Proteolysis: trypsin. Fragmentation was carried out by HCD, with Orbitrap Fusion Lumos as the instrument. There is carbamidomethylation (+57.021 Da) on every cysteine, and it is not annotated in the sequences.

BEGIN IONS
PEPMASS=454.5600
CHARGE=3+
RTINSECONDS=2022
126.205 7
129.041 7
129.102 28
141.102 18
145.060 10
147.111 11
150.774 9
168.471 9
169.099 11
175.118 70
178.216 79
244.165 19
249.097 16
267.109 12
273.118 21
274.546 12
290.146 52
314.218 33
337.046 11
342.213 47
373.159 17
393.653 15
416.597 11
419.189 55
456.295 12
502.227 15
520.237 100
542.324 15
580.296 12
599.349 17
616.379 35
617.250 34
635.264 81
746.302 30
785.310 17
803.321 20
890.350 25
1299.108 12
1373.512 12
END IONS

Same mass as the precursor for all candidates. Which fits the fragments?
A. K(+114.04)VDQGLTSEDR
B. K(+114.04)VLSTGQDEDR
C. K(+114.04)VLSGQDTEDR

Option: C; peptide: K(+114.04)VLSGQDTEDR.

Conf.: very high, 99%
Annotated peaks:
520.237	y4
635.264	y5
175.118	y1
419.189	y3
290.146	y2
342.213	b2
617.250	y5-H2O
314.218	a2
746.302	y6-NH3
890.350	y8-NH3
273.118	y2-NH3
803.321	y7-NH3
599.349	b5
373.159	y6-H2O 2+
502.227	y4-H2O
542.324	b4
145.060	int(SG)